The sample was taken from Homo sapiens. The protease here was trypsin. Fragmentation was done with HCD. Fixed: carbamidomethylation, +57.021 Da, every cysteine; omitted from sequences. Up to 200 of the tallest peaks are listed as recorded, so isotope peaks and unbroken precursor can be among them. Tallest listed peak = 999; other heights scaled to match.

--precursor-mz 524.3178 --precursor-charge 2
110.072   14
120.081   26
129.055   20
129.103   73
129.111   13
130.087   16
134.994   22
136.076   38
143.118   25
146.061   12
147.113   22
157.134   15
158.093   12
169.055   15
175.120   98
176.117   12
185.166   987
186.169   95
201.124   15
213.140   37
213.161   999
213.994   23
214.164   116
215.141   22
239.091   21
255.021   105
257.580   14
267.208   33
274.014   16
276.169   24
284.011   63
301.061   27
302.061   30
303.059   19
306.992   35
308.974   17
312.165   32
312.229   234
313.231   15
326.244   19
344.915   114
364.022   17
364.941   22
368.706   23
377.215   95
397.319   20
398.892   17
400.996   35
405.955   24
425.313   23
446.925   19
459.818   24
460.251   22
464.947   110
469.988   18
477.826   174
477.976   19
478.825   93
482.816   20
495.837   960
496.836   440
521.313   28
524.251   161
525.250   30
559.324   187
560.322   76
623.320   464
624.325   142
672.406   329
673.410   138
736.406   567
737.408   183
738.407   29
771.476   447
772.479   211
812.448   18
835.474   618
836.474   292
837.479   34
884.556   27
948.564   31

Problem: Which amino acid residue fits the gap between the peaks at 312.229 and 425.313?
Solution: The step is 113.084; leucine or isoleucine (L/I) has residue mass 113.084 and matches it.

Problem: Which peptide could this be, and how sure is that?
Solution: VLVIVM[Oxidation]TTR 99%

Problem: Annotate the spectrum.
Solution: 175.120 -> y1, 276.169 -> y2, 377.215 -> y3, 623.320 -> y5, 312.165 -> y5 2+, 736.406 -> y6, 368.706 -> y6 2+, 835.474 -> y7, 948.564 -> y8, 213.161 -> b2, 312.229 -> b3, 425.313 -> b4, 158.093 -> y1-NH3, 460.251 -> y4-CH4SO, 559.324 -> y5-CH4SO, 672.406 -> y6-CH4SO, 771.476 -> y7-CH4SO, 884.556 -> y8-CH4SO, 185.166 -> a2, 397.319 -> a4, 326.244 -> LVI internal, 186.169 -> a2 M+1, 214.164 -> b2 M+1, 313.231 -> b3 M+1, 560.322 -> y5-CH4SO M+1, 624.325 -> y5 M+1, 673.410 -> y6-CH4SO M+1, 737.408 -> y6 M+1, 738.407 -> y6 M+2, 772.479 -> y7-CH4SO M+1, 836.474 -> y7 M+1, 837.479 -> y7 M+2

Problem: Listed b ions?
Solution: b2, b3 and b4.

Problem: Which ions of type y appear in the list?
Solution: y1, y2, y3, y5, y6, y7 and y8.

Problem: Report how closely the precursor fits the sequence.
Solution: +5.0 ppm, based on a calculated m/z of 524.3152.

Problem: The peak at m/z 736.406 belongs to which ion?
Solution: The peak at m/z 736.406 is the ion y6, which here means the last 6 residues (IVMTTR), charge 1+.